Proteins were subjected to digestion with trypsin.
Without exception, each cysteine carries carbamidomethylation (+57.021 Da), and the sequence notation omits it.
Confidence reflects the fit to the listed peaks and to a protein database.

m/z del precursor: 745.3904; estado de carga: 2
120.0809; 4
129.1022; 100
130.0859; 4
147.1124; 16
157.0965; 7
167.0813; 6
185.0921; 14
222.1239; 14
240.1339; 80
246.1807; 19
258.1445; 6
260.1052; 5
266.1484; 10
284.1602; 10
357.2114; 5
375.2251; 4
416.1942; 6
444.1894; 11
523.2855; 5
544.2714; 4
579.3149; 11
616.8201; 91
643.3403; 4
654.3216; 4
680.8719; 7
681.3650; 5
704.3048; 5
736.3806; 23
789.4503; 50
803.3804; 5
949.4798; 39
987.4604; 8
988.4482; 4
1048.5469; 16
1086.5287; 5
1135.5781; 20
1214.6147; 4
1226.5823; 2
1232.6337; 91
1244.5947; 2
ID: EKPSVCPLGFEVK - 0.99
Modifications: only the fixed ones
Elemental formula: C67H108N16O20S
Calculated mass: 1488.7647 Da
Intensity explained: 92%
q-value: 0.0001
Protein: Mucin-2 (MUC2, Q02817)
Location: 5004-5016
Species: Homo sapiens
Order taken from the database: P7-L8, G9-F10
Annotated peaks:
- 129.10: y1-H2O
- 616.82: y11++
- 1232.63: y11
- 240.13: b2-H2O
- 789.45: y7
- 949.48: y8
- 736.38: parent-H2O++
- 1135.58: y10
- 246.18: y2
- 147.11: y1
- 1048.55: y9
- 185.09: internal PS
- 579.31: y5
- 444.19: internal PSVC
- 266.15: internal PSV-H2O
- 284.16: internal PSV
- 157.10: internal PS-CO
- 680.87: y12++
- 258.14: b2
- 167.08: internal PS-H2O
- 357.21: y3-H2O
- 260.11: internal VC
- 523.29: b5-H2O
- 120.08: imm F
- 375.23: y3
- 130.09: y1-NH3
- 1214.61: y11-H2O
- 643.34: internal PLGFEV
- 1244.59: b11
- 1226.58: b11-H2O